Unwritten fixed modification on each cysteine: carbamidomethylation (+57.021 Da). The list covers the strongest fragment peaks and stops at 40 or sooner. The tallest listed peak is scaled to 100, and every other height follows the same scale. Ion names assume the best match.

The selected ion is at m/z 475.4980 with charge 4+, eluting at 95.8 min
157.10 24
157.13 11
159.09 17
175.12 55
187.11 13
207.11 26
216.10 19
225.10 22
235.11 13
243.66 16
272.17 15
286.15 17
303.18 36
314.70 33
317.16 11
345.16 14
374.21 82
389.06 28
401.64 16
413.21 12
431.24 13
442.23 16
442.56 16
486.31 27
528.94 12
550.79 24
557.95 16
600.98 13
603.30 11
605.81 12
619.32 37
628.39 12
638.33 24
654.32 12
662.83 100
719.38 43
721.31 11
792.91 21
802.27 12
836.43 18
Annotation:
mz,ion
662.83,y11 2+
175.12,y1
719.38,y12 2+
619.32,y10 2+
314.70,y5 2+
207.11,SF-CO internal
157.10,b2
550.79,y9 2+
225.10,SH internal
792.91,y13 2+
216.10,GAS internal
836.43,y14 2+
557.95,y14 3+
442.56,y11 3+ M+1
442.23,y11 3+
272.17,y2
235.11,SF internal
654.32,y11-NH3 2+
413.21,y10 3+
528.94,y13 3+
628.39,y5
Plausible peptides:
1. VGASFISHEVEDLSRPR: high, 99%
Mods: none
Elemental formula: C82H131N25O27
Matched intensity: 59%
Cleavages seen: 10 of 16
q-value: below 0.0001
Protein's organism: Ruegeria pomeroyi
Order taken from the database: V1-G2, E9-D12, L13-R15

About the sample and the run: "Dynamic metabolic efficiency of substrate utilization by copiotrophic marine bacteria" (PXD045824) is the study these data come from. Organisms in this study: Alteromonas macleodii and Ruegeria pomeroyi DSS-3. Sample details: strain: DSS-3; material: cells; medium: acetate. The digestion used trypsin. Spectrometer: Orbitrap Fusion.